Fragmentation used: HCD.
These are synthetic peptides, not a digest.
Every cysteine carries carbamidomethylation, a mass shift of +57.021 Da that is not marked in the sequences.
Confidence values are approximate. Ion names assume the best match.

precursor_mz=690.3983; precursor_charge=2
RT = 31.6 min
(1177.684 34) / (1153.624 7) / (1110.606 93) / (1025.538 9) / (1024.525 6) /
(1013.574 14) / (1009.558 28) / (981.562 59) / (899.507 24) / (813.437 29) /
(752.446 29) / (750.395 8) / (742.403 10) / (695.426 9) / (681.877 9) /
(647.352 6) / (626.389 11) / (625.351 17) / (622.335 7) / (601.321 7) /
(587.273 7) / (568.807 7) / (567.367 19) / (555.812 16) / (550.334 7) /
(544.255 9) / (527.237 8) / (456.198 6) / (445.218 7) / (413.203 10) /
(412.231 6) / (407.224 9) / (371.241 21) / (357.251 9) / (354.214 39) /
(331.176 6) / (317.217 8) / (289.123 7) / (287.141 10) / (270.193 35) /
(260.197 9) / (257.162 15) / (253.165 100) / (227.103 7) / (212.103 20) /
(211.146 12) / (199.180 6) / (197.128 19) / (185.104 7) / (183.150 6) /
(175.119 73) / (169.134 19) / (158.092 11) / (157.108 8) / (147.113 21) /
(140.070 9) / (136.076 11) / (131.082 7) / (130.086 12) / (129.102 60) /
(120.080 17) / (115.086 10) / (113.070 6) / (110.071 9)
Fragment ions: {"y1 +R": 175.12, "y3 +PV": 371.24, "y5 +PV": 567.37, "y7 +GA": 695.43, "y8 +G": 752.45, "y9 +F": 899.51, "y11 +PN": 1110.61, "y11^2": 555.81, "b2 +LR": 270.19, "b7": 742.40, "b8 +A": 813.44, "b8^2": 407.22, "b10 +PV": 1009.56, "y1-18": 157.11, "y1-17": 158.09, "y2-17": 257.16, "y3-17": 354.21, "y5-17": 550.33, "y12-17^2": 625.35, "b2-17": 253.17, "a10": 981.56, "precursor-17^2": 681.88, "internal PV-28": 169.13, "internal PV": 197.13, "internal PN": 212.10, "internal PNFGGA": 544.26, "imm(F)": 120.08}
Putative peptide: LRPNFGGAPVPVR - 0.99
Modified residues: none | Matched intensity: 65% | Bond coverage: 8 of 12 | Neutral mass: 1378.782 Da | Stretches of unproven order: L1-R2, P3-N4, P9-V10, P11-V12